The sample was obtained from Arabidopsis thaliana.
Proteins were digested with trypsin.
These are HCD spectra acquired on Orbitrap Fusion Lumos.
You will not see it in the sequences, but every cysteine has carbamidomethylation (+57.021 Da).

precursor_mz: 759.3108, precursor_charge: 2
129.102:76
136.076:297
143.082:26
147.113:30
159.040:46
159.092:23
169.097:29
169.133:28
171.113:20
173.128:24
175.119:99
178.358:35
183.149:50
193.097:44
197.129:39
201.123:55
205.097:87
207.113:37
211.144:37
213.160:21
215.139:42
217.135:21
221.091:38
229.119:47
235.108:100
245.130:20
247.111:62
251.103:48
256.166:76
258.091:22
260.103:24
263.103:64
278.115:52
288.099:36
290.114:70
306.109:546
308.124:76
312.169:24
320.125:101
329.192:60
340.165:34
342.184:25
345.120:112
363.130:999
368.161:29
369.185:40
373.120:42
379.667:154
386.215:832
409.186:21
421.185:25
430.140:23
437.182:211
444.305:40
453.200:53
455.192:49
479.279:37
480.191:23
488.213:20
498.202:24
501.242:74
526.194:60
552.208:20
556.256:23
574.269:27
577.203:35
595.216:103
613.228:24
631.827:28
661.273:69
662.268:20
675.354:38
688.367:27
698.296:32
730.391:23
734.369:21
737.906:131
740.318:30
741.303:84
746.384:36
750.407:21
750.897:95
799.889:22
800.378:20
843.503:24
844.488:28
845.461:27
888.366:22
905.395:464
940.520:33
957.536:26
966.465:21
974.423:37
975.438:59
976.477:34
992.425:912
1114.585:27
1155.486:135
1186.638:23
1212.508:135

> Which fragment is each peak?
imm(Y) at 136.076, b_1 at 159.040, y_1 at 175.119, int. GY-CO at 193.097, int. FG at 205.097, int. SF-CO at 207.113, int. FP-CO at 217.135, int. GY at 221.091, int. SF at 235.108, int. FP at 245.130, int. YS at 251.103, int. PC at 258.091, a_2 at 278.115, b_2-H2O at 288.099, int. GYS-H2O at 290.114, b_2 at 306.109, int. GYS at 308.124, y_3-NH3 at 312.169, y_3 at 329.192, b_3-H2O at 345.120, b_3 at 363.130, int. FGY at 368.161, y_4-NH3 at 369.185, int. PCD at 373.120, y_7 2+ at 379.667, y_4 at 386.215, int. PCDG at 430.140, y_8 2+ at 453.200, int. FGYS at 455.192, a_4 at 498.202, y_5 at 501.242, b_4 at 526.194, b_5-H2O at 595.216, b_5 at 613.228, y_6 at 661.273, y_7-H2O at 740.318, y_7-NH3 at 741.303, y_8-NH3 at 888.366, y_8 at 905.395, y_9-H2O at 974.423, y_9 at 992.425, y_10 at 1155.486, y_11 at 1212.508

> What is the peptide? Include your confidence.
(+43.01)-DFGYSFPCDGPGR
Match confidence: fairly high, 90%
Other contenders: none

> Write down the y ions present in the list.
y1, y3, y4, y5, y6, y7, y8, y9, y10 and y11.

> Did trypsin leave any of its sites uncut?
Missed cleavages: none.

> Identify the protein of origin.
Photosystem I P700 chlorophyll a apoprotein A2 (psaB, P56767), residues 552 to 564; it is shared, with other genes numbering 2.